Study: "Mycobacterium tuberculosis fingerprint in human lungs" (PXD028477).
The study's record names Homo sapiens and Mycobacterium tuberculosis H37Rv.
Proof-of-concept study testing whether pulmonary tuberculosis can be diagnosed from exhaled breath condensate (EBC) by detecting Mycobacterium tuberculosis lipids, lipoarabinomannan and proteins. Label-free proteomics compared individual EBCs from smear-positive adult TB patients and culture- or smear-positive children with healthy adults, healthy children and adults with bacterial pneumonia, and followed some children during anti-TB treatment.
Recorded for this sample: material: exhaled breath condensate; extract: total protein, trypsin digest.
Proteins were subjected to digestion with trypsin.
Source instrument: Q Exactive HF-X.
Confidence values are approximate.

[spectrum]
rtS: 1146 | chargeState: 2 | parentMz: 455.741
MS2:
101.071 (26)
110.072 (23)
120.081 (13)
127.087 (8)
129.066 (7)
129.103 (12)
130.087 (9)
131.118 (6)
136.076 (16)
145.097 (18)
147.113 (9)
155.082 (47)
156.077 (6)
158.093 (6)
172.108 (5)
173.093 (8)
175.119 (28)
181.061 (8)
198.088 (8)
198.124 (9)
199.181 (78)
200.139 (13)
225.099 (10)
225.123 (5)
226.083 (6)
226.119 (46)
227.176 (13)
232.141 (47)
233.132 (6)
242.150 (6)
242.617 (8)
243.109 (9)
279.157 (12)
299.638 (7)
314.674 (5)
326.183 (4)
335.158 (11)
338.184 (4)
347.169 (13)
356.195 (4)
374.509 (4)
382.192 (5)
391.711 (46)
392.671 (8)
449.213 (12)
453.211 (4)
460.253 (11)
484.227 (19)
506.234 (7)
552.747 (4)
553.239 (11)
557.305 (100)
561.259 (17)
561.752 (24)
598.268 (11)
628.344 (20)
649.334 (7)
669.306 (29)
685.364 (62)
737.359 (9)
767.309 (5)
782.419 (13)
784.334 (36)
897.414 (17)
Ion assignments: y_5+ = 557.305, y_7+ = 685.364, b_3+ = 226.119, y_8++ = 391.711, y_1+ = 175.119, a_2+ = 101.071, y_6+ = 628.344, y_8+ = 782.419, y_5++ = 279.157, y_4+ = 460.253, a_3+ = 198.124, b_2+ = 129.066, y_1-NH3+ = 158.093, y_6++ = 314.674
Proposed peptide: GAPGAPGLDR
Conf.: secure
PTMs: none; Chemical formula: C38H63N13O13; Theoretical neutral mass: 909.4668 Da; Matched intensity: 37%; Backbone bonds with an ion: 6 of 9; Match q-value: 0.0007; Residues the ladder does not order: G1-A2, G7-D9
Further peaks fit a co-eluting peptide: LIQNLDANHDGR, charge 3, m/z 455.90; its peaks: b_2+ = 227.176, y_2+ = 232.141, y_3+ = 347.169, y_4+ = 484.227, y_5+ = 598.268, y_6+ = 669.306, y_7+ = 784.334, y_8+ = 897.414